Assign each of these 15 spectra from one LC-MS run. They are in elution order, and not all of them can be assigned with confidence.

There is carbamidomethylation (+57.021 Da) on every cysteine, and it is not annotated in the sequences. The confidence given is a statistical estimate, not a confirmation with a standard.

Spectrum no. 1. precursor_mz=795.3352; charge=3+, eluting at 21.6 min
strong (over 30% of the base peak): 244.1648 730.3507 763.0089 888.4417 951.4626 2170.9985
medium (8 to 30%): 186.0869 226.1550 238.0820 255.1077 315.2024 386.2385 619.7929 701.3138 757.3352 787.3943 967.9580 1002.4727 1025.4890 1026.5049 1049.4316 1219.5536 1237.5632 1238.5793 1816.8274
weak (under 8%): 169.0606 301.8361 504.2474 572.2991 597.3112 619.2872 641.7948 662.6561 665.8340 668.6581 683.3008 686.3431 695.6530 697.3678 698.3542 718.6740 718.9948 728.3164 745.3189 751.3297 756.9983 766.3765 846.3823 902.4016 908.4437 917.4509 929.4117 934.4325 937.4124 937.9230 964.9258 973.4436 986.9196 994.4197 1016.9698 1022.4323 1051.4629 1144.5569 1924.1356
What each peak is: -
Rank 1: unassigned
Measured neutral mass: 2382.984 Da

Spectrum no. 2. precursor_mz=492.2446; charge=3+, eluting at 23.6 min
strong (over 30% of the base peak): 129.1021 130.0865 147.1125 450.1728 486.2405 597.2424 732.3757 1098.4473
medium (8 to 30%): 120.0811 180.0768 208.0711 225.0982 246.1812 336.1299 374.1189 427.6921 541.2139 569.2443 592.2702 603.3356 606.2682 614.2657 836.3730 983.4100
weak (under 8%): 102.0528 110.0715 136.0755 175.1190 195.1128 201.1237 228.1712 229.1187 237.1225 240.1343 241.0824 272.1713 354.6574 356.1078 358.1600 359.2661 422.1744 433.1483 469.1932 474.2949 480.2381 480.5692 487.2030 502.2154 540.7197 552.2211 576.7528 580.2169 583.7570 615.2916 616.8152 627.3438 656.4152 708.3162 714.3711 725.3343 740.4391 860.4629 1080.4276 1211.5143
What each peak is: -
Rank 1: not identified
Measured neutral mass: 1473.712 Da

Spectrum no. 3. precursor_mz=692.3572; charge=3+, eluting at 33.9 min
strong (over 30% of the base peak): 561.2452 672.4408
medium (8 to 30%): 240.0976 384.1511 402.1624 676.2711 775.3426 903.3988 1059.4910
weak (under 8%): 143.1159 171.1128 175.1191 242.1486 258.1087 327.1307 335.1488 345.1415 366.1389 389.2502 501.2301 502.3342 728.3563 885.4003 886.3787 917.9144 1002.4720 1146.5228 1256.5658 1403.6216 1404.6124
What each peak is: -
Rank 1: unknown
Measured neutral mass: 2074.050 Da

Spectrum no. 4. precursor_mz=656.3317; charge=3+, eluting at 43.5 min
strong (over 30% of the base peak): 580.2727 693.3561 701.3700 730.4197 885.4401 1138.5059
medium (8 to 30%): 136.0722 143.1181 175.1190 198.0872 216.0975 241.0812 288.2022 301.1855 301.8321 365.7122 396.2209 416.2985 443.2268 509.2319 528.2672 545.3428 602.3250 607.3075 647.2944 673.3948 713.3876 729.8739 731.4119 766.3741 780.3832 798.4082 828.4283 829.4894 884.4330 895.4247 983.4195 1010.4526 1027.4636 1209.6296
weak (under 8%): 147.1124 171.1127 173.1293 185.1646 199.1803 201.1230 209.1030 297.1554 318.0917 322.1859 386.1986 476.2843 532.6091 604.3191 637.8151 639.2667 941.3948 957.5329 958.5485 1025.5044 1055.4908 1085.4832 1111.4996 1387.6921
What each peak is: -
Rank 1: no confident match
Measured neutral mass: 1965.973 Da

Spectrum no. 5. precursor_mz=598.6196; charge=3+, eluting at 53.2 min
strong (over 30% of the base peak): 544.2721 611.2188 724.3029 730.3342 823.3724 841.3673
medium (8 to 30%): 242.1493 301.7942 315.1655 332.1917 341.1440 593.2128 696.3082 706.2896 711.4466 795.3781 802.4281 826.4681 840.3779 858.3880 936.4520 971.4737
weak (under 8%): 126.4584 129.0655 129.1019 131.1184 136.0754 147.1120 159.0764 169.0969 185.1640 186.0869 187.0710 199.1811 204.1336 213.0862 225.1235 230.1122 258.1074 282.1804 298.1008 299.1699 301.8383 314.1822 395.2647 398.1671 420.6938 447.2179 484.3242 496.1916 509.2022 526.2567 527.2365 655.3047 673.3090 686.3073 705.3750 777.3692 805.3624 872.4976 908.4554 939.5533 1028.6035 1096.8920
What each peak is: -
Rank 1: not identified
Measured neutral mass: 1792.837 Da

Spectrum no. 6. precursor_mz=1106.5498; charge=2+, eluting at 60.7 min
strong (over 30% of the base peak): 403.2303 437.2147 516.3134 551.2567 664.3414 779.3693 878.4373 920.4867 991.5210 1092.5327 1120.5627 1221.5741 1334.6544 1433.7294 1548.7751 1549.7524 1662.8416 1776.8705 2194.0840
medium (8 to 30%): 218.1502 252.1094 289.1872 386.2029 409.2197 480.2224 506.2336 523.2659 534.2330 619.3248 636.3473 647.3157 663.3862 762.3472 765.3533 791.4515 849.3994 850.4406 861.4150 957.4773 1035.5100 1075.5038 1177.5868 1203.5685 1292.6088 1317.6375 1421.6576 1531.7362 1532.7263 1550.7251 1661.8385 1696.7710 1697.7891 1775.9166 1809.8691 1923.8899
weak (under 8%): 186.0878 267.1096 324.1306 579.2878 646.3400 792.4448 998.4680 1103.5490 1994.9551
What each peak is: -
Rank 1: no peptide assigned
Measured neutral mass: 2211.085 Da

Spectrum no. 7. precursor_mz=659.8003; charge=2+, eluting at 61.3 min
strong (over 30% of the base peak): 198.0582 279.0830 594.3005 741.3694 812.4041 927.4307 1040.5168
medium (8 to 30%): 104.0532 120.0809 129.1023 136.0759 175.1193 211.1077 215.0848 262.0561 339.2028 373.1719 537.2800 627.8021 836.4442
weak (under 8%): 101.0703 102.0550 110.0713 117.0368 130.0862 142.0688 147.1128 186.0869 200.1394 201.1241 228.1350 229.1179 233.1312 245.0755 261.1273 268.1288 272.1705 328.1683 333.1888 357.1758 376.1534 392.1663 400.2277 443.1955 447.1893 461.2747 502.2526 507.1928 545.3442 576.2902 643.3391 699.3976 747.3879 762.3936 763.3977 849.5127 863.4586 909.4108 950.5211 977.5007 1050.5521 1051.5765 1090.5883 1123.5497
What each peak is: -
Rank 1: no confident match
Measured neutral mass: 1317.586 Da

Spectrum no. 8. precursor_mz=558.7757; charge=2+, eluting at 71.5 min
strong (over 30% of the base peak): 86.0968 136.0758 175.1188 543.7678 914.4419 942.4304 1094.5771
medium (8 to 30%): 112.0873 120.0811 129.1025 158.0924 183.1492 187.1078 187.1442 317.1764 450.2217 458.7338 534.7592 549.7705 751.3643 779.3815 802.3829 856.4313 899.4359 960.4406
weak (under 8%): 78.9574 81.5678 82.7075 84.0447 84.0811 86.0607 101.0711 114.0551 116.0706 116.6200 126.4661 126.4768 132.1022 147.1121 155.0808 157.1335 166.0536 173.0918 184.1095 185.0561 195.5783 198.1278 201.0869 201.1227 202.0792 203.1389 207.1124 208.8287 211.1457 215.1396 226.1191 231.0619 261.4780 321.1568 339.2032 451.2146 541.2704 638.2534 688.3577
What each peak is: -
Rank 1: unassigned
Measured neutral mass: 1115.537 Da

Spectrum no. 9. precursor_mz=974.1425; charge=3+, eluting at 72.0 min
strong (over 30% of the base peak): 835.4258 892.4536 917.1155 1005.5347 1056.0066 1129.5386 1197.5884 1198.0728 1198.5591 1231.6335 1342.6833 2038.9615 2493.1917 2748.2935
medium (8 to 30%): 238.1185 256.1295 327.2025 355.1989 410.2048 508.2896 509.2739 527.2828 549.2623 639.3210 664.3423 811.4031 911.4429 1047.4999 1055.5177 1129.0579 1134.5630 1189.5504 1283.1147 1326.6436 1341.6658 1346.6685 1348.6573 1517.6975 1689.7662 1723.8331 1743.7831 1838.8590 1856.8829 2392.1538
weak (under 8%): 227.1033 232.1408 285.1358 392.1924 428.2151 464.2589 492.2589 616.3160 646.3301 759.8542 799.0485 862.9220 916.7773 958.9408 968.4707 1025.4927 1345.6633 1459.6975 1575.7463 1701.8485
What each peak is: -
Rank 1: not identified
Measured neutral mass: 2919.406 Da

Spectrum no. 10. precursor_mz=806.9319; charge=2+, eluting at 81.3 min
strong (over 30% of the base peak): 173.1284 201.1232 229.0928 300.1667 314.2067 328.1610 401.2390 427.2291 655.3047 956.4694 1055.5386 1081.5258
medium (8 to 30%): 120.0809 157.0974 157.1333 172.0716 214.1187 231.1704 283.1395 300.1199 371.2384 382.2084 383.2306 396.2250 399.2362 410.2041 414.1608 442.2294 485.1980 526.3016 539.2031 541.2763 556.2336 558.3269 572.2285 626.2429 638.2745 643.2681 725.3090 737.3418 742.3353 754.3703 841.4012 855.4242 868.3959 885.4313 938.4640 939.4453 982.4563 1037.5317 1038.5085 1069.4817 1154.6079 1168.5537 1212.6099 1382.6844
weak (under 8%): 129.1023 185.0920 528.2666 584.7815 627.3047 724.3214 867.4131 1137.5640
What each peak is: -
Rank 1: unidentified
Measured neutral mass: 1611.849 Da

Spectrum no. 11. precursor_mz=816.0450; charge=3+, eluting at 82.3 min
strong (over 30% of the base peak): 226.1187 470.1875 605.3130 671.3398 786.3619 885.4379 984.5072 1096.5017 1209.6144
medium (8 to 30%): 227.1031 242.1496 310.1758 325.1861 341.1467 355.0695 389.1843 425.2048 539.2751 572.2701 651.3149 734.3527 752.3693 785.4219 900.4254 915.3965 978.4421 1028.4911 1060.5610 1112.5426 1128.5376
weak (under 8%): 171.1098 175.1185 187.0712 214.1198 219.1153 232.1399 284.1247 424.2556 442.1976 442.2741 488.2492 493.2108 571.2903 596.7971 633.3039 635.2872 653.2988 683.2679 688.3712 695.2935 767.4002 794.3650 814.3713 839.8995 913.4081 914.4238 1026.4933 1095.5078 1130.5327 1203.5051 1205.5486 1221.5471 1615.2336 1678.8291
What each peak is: -
Rank 1: unassigned
Measured neutral mass: 2445.113 Da

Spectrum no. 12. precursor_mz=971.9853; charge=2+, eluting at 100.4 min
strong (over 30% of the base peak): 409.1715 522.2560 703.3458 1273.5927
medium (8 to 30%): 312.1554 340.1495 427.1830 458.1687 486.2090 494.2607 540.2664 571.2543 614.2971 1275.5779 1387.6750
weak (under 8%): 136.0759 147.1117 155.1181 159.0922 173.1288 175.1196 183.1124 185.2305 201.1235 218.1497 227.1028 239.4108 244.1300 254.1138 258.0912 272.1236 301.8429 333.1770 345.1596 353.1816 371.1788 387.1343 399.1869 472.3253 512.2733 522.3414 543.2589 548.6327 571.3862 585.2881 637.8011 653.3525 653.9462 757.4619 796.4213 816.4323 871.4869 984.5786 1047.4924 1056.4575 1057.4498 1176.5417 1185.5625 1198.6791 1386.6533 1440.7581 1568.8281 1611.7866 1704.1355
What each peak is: -
Rank 1: no reliable match
Measured neutral mass: 1941.956 Da

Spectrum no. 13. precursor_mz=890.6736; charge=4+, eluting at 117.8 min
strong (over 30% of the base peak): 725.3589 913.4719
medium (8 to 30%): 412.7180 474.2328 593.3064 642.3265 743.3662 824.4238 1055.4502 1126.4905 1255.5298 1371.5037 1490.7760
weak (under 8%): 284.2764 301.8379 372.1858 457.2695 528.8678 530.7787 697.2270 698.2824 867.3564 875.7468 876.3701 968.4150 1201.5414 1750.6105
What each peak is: -
Rank 1: no reliable match
Measured neutral mass: 3558.665 Da

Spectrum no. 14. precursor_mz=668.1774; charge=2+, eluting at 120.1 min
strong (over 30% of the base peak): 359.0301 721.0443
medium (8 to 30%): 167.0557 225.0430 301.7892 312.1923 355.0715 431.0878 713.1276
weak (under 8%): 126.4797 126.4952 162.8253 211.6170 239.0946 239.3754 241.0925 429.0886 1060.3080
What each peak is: -
Rank 1: unidentified
Measured neutral mass: 1334.340 Da

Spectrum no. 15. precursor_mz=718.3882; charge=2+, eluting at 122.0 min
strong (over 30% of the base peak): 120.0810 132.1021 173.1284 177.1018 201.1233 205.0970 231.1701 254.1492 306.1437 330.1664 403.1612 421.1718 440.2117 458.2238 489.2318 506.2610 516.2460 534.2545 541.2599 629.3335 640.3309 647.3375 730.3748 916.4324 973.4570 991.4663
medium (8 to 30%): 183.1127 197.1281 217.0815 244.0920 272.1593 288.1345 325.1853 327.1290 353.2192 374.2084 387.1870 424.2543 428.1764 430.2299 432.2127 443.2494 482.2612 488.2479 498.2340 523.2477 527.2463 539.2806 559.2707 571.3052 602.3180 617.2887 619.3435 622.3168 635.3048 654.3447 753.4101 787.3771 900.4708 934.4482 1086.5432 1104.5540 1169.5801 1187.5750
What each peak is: -
Rank 1: no reliable match
Measured neutral mass: 1434.762 Da

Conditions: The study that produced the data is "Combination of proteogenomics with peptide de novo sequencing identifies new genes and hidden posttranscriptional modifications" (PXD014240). The sample was obtained from Sordaria macrospora. The sample: strain: R19027 (wild type); genotype: wild type; genome: PRJNA391581; material: mycelium; time: 7 days; medium: BMM liquid medium; method: trypsin digestion, pH 8. The protease used was trypsin.